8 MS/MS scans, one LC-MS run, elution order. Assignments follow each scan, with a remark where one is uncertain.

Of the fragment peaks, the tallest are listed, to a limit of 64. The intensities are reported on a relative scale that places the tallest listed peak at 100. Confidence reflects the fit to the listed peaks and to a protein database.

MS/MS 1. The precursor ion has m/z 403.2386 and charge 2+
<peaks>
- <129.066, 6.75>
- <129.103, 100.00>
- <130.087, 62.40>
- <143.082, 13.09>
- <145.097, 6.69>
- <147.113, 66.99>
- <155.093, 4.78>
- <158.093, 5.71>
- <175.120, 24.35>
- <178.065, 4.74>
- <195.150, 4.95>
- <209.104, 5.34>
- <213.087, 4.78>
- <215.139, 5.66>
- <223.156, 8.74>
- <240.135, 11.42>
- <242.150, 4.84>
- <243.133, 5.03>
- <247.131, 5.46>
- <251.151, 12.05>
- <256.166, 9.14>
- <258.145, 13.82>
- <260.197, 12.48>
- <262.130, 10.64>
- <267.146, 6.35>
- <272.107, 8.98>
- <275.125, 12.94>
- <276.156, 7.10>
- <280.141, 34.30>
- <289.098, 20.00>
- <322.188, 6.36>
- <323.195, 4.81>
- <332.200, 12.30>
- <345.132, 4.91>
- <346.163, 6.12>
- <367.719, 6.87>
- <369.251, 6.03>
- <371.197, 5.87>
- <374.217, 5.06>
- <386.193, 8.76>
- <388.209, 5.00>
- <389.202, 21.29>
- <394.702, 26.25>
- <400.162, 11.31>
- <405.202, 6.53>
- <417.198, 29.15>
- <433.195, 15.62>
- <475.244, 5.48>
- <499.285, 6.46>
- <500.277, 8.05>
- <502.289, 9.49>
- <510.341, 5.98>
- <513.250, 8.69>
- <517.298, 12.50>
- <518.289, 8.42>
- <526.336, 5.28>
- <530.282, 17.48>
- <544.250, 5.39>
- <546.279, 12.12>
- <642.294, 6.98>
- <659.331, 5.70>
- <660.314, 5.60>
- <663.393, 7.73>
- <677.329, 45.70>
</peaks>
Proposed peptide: AAHH[Oxidation]IIK
Match confidence: likely
Peak identities: 129.103: y1-H2O | 147.113: y1 | 130.087: y1-NH3 | 280.141: b3 | 433.195: b4 | 143.082: b2 | 260.197: y2 | 332.200: y5++ | 546.279: b5 | 262.130: b3-H2O | 663.393: y5 | 367.719: y6++ | 405.202: a4 | 475.244: internal AHH[Oxidation]I | 526.336: y4

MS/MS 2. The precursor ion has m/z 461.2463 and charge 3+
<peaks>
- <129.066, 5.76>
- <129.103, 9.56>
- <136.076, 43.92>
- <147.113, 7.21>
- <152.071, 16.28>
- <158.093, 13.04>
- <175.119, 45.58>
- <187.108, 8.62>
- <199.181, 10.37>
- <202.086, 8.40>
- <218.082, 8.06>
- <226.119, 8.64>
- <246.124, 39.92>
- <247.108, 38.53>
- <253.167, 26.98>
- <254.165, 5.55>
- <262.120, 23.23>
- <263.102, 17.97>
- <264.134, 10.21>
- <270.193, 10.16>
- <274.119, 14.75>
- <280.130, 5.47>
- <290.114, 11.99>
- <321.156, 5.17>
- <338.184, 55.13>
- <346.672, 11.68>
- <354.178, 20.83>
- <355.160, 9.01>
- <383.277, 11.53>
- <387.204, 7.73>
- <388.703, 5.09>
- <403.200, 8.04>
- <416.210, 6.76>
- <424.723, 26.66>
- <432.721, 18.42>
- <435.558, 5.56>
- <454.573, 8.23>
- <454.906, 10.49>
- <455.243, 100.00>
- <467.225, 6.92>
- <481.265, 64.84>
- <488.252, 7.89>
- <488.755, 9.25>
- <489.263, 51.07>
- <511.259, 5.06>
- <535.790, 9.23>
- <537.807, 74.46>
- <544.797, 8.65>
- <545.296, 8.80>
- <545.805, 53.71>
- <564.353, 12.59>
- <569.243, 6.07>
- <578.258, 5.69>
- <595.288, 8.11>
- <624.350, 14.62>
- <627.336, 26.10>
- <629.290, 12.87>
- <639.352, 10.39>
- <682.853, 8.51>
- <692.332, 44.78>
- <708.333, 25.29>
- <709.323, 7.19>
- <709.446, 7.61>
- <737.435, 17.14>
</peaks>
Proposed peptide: QYLLRP[Oxidation]QEYR
Match confidence: toss-up
Peak identities: 455.243: prec-H2O+++ | 338.184: y2 | 545.805: y8++ | 489.263: y7++ | 175.119: y1 | 136.076: immonium Y | 627.336: y9++ | 708.333: y5 | 432.721: y6++ | 274.119: b2-H2O | 158.093: y1-NH3 | 383.277: internal LLR | 264.134: a2 | 270.193: internal LR | 595.288: y4 | 387.204: b3-H2O | 467.225: y3 | 578.258: y4-NH3 | 321.156: y2-NH3

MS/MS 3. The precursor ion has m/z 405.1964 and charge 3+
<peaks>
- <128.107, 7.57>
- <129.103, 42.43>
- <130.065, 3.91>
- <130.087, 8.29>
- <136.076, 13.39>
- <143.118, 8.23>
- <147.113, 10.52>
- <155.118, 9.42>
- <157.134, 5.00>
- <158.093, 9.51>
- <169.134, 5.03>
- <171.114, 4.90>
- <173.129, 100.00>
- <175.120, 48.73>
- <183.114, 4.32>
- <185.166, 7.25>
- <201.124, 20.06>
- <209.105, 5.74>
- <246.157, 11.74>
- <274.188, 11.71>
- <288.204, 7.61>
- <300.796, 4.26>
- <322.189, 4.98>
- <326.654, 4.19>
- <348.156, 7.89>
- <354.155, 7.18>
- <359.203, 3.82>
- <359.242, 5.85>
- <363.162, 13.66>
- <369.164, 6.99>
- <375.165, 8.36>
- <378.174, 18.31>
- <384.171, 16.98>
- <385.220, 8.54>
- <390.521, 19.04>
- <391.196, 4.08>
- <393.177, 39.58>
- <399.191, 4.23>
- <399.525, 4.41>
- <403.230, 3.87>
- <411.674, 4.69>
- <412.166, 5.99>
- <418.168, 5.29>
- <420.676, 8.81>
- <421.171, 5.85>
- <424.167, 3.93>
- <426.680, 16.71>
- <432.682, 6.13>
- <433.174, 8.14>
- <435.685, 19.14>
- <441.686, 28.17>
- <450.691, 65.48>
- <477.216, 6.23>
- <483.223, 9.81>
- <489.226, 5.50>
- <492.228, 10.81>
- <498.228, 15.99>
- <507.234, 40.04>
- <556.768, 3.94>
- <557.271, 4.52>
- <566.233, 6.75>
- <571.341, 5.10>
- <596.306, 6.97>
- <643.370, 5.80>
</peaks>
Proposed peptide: TVLDSGISEVR, carrying a calcium ion in place of two protons (+37.947 Da) at an undetermined site
Match confidence: very likely
Species: Homo sapiens
Peak identities: 173.129: a2 | 450.691: y8++ | 175.120: y1 | 507.234: y9++ | 441.686: y8-H2O++ | 201.124: b2 | 498.228: y9-H2O++ | 274.188: y2 | 158.093: y1-NH3 | 385.220: y3-H2O | 143.118: internal GI-CO | 171.114: internal GI | 557.271: y10++ 13C | 399.525: prec-NH3+++ | 183.114: b2-H2O | 300.796: y8+++ | 399.191: prec-H2O+++ | 556.768: y10++ | 403.230: y3

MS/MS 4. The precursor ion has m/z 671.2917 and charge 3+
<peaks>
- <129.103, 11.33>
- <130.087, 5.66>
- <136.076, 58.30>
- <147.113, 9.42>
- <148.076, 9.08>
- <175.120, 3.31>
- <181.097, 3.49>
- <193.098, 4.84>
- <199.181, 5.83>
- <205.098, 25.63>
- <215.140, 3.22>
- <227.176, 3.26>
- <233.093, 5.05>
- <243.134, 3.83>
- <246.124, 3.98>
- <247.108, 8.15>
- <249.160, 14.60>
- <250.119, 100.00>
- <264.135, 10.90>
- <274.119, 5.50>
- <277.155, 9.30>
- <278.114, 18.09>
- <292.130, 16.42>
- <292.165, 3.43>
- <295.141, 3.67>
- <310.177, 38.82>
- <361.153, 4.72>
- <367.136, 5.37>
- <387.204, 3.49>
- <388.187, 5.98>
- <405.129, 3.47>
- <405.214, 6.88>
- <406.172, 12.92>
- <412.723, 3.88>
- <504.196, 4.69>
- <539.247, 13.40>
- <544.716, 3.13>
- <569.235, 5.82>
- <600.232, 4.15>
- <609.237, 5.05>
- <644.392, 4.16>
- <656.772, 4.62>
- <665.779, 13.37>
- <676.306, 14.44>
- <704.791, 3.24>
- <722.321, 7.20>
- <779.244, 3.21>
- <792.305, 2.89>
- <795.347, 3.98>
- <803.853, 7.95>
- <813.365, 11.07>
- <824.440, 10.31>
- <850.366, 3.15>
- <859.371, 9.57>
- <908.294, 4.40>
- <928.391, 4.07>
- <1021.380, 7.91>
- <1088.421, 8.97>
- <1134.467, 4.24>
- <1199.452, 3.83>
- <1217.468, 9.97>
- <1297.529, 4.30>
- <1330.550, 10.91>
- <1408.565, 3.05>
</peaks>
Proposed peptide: [Carbamidomethyl]-GYQYILEC[Carbamidomethyl]DHHGGDYK
Match confidence: likely
Peak identities: 250.119: a2 | 136.076: immonium Y | 310.177: y2 | 278.114: b2 | 292.130: internal YQ | 249.160: internal YI-CO | 676.306: y6 | 539.247: y5 | 665.779: y11++ | 406.172: b3 | 129.103: y1-H2O | 813.365: y7 | 1330.550: y11 | 264.135: internal YQ-CO | 1217.468: y10 | 859.371: y14-NH3++ | 147.113: y1 | 277.155: internal YI | 1088.421: y9 | 803.853: y13++ | 722.321: y12++ | 405.214: internal QYI | 199.181: internal IL-CO | 569.235: b4 | 130.087: y1-NH3 | 367.136: internal HGGD | 609.237: y10++ | 656.772: y11-H2O++ | 600.232: y10-H2O++ | 928.391: y8 | 1199.452: y10-H2O | 243.134: internal LE | 292.165: y2-H2O | 227.176: internal IL | 215.140: internal LE-CO | 544.716: y9++

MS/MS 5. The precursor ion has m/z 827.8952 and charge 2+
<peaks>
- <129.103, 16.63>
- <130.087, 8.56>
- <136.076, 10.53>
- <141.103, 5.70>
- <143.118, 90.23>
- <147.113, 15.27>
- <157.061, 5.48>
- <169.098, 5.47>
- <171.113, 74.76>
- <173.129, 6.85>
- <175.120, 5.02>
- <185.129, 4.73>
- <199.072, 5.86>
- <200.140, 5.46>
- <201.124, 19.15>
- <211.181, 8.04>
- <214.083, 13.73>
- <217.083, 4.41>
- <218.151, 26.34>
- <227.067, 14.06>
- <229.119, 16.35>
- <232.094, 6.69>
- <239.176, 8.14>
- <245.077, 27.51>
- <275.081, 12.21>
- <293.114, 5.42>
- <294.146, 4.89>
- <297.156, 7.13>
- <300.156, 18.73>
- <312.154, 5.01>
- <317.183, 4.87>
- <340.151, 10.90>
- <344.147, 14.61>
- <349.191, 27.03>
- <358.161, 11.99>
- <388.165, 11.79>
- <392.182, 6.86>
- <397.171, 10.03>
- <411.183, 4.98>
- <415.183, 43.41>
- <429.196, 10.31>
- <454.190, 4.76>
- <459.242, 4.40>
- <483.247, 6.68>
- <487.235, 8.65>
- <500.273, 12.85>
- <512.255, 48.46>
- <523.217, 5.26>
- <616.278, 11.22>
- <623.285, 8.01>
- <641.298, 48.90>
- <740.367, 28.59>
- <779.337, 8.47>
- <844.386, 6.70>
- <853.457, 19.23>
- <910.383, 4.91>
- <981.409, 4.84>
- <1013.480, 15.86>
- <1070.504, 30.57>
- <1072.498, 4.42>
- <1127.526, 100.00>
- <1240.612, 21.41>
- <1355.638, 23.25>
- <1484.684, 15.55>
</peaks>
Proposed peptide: AVEDLGGC[Carbamidomethyl]LVEYMAK
Match confidence: near certain
PTMs: carbamidomethylation on C8 | Error: +1.0 ppm | Intensity explained: 81% | Species: Homo sapiens | Termini: one end was not made by the enzyme
Peak identities: 1127.526: y10 | 143.118: a2 | 171.113: b2 | 641.298: y5 | 512.255: y4 | 415.183: b4 | 1070.504: y9 | 740.367: y6 | 245.077: internal ED | 349.191: y3 | 218.151: y2 | 1355.638: y12 | 1240.612: y11 | 853.457: y7 | 201.124: y2-NH3 | 300.156: b3 | 129.103: y1-H2O | 229.119: internal VE | 1013.480: y8 | 1484.684: y13 | 147.113: y1 | 344.147: internal VED | 227.067: internal ED-H2O | 275.081: internal GGC[Carbamidomethyl] | 358.161: internal EDL | 388.165: internal LGGC[Carbamidomethyl] | 340.151: internal EDL-H2O | 136.076: immonium Y | 397.171: b4-H2O | 130.087: y1-NH3 | 623.285: y5-H2O | 392.182: internal VEY | 200.140: y2-H2O | 293.114: internal EY | 217.083: internal ED-CO

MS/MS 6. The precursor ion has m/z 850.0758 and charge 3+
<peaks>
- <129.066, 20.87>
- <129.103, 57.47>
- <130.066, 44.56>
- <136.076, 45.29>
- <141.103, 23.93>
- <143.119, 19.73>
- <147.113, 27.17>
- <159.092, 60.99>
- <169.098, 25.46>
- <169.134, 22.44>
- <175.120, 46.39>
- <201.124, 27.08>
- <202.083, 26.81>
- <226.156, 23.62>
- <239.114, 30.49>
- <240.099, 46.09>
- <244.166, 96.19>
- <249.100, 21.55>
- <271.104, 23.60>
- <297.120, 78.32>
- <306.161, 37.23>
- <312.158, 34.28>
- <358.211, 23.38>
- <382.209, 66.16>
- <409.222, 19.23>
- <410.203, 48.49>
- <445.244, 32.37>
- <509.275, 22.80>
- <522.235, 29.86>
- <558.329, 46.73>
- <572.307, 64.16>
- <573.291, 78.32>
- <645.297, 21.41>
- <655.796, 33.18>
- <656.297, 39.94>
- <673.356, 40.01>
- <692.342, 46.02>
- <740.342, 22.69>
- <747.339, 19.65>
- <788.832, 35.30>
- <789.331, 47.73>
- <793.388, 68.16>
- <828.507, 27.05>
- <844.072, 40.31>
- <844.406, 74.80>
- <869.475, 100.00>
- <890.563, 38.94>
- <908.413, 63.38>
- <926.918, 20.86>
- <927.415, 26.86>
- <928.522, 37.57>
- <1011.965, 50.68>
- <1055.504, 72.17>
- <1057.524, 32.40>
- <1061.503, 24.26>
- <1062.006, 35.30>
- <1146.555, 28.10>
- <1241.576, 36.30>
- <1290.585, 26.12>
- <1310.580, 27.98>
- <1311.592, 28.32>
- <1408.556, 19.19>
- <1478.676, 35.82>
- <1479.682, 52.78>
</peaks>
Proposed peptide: QQGLVGISLNC[Carbamidomethyl]DWGEPVDISNPK with a sodium ion in place of a proton (+21.982 Da) (unlocalised)
Match confidence: very likely
Species: Homo sapiens
Peak identities: 869.475: y8 | 244.166: y2 | 297.120: b3-NH3 | 844.406: prec-NH3+++ | 159.092: immonium W | 129.103: y1-H2O | 1011.965: y18++ | 410.203: b4-NH3 | 558.329: y5 | 240.099: b2-NH3 | 844.072: prec-H2O+++ | 673.356: y6 | 1062.006: y19++ 13C | 312.158: internal PVD | 445.244: y4 | 239.114: b2-H2O | 1146.555: y21++ | 147.113: y1 | 927.415: y16++ 13C | 1061.503: y19++ | 226.156: y2-H2O | 358.211: y3 | 509.275: b5-NH3 | 926.918: y16++ | 409.222: b4-H2O

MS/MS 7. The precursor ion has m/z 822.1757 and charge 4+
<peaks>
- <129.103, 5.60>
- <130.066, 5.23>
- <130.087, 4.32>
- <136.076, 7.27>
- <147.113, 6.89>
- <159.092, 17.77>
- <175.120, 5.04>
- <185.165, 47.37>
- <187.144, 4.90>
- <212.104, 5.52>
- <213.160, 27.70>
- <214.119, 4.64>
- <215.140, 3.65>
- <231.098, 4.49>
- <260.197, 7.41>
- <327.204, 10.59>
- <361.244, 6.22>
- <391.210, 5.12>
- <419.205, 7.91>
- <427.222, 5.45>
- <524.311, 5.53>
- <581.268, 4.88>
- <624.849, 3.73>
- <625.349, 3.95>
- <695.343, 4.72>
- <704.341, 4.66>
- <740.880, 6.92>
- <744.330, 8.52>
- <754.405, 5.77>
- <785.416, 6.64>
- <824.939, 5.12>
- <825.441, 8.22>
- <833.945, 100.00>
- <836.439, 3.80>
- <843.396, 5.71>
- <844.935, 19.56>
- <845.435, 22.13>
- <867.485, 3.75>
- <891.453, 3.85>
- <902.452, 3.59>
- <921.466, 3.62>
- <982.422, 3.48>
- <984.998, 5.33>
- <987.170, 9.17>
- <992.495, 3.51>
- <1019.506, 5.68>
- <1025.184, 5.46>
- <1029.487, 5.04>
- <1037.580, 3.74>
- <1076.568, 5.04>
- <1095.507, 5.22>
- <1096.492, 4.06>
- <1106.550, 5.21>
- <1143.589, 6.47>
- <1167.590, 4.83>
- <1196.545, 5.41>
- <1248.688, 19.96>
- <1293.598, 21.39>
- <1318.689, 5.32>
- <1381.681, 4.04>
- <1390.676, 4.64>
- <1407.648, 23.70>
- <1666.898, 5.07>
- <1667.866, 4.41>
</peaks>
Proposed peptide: IVNPTLDSLTLEWDPPSHPNGILTEYTLK with a sodium ion in place of a proton (+21.982 Da); the site is not settled
Match confidence: very likely
Species: Homo sapiens
Peak identities: 833.945: y15++ | 185.165: a2 | 213.160: b2 | 1248.688: y11 | 159.092: immonium W | 327.204: b3 | 987.170: y26+++ | 825.441: y15-NH3++ | 419.205: internal PPSH | 260.197: y2 | 136.076: immonium Y | 147.113: y1 | 785.416: y14++ | 361.244: y3 | 754.405: y6 | 1019.506: b18++ | 129.103: y1-H2O | 524.311: y4 | 212.104: internal NP | 1025.184: y27+++ | 1318.689: b12 | 824.939: y15-H2O++ | 1666.898: y15 | 1076.568: b10 | 187.144: internal TL-CO | 214.119: internal VN | 231.098: internal TE | 130.087: y1-NH3 | 1381.681: b25++ | 625.349: y11++ 13C | 891.453: y16++ | 867.485: y7 | 1037.580: y9 | 624.849: y11++ | 215.140: internal TL

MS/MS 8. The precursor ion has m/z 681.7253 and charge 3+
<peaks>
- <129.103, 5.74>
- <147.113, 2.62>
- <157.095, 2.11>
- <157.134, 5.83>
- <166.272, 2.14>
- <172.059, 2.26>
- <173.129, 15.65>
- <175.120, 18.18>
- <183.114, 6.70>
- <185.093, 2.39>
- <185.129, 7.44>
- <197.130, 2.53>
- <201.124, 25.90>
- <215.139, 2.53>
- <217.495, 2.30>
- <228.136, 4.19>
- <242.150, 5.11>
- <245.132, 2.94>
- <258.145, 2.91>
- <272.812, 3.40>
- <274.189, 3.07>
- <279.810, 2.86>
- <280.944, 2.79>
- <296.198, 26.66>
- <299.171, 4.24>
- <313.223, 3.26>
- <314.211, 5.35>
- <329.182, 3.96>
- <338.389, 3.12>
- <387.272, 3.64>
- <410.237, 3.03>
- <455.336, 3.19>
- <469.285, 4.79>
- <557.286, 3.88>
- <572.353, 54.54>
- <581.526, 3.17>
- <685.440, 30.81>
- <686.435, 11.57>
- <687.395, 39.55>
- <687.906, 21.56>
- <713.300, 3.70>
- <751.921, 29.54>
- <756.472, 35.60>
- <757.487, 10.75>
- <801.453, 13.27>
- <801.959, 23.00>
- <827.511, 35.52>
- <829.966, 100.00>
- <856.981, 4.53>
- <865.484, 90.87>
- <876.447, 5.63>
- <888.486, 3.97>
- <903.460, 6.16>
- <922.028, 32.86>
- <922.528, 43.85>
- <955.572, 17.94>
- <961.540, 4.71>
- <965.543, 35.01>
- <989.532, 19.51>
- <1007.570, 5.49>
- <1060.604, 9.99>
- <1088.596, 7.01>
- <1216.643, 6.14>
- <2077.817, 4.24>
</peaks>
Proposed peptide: ISLAGVEPSLVQAALGQLVR with a sodium ion in place of a proton (+21.982 Da); the site is not settled
Match confidence: very likely
Species: Homo sapiens
Peak identities: 829.966: y16++ | 865.484: y17++ | 572.353: y5 | 922.528: y18++ 13C | 756.472: y7 | 827.511: y8 | 965.543: y19++ | 922.028: y18++ | 685.440: y6 | 751.921: y14++ | 296.198: b3-H2O | 201.124: b2 | 801.959: y15++ 13C | 989.532: b10 | 175.120: y1 | 955.572: y9 | 173.129: a2 | 801.453: y15++ | 1060.604: a11 | 185.129: internal LA | 1088.596: b11 | 183.114: b2-H2O | 157.134: internal LA-CO | 876.447: b9 | 314.211: b3 | 242.150: internal QL | 961.540: a10 | 299.171: internal VQA | 228.136: internal VQ | 329.182: internal SLAG | 387.272: y3 | 274.189: y2 | 185.093: internal PS

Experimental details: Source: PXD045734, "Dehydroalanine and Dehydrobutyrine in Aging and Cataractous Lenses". Source organism: Homo sapiens. Recorded for this sample: material: lens fiber cells; extract: urea-insoluble fraction. enzyme=trypsin. MS instrument: Q Exactive | fragmentation: HCD.